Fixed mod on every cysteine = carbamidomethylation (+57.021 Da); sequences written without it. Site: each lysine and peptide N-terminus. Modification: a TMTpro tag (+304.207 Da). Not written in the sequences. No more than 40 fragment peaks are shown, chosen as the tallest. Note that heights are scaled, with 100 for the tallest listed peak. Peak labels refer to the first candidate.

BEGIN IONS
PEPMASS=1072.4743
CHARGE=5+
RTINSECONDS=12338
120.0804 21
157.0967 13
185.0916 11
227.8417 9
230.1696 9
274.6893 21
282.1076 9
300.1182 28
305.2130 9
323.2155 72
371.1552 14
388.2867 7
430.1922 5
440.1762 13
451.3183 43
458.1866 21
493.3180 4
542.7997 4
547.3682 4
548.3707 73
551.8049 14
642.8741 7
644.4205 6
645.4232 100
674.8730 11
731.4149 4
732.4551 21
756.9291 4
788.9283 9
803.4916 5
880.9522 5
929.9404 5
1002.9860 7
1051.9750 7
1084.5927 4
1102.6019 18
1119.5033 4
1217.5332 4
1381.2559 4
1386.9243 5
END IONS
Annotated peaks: immonium F = 120.0804 | int PS-CO = 157.0967 | int PS = 185.0916 | y2++ = 274.6893 | int PSD-H2O = 282.1076 | int PSD = 300.1182 | intact tag = 305.2130 | y3++ = 323.2155 | int PSDA = 371.1552 | y1 = 451.3183 | int PSDAS = 458.1866 | b3++ = 493.3180 | y8-H2O++ = 542.7997 | y2 = 548.3707 | y8++ = 551.8049 | y3 = 645.4232 | b6++ = 674.8730 | b7++ = 731.4149 | y4 = 732.4551 | b8++ = 788.9283 | y5 = 803.4916 | b10-H3PO4++ = 880.9522 | b10++ = 929.9404 | b12-H3PO4++ = 1002.9860 | b12++ = 1051.9750 | y8-H2O = 1084.5927 | y8 = 1102.6019 | b15-H3PO4++ = 1217.5332
Possible peptides: {"TKFTM[Oxidation]DLDS[Phospho]DEDFS[Phospho]DFDEKT[Phospho]DDEDFVPSDASPPK": "75%", "TKFTM[Oxidation]DLDS[Phospho]DEDFS[Phospho]DFDEKTDDEDFVPS[Phospho]DASPPK": "10%"}
Positional isomers that this scan does not fully resolve.
Source protein: DNA topoisomerase 2-alpha (TOP2A, P11388); Location: 1324-1357; Organism: Homo sapiens; Measured neutral mass: 5357.335 Da

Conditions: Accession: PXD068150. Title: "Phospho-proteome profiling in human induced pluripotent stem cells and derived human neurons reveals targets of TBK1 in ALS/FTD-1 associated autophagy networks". The sample is from Homo sapiens. Conditions of this sample: method: TMTpro 18-plex, Orbitrap HCD MS2. Digestion enzyme: trypsin. Fragmentation by HCD.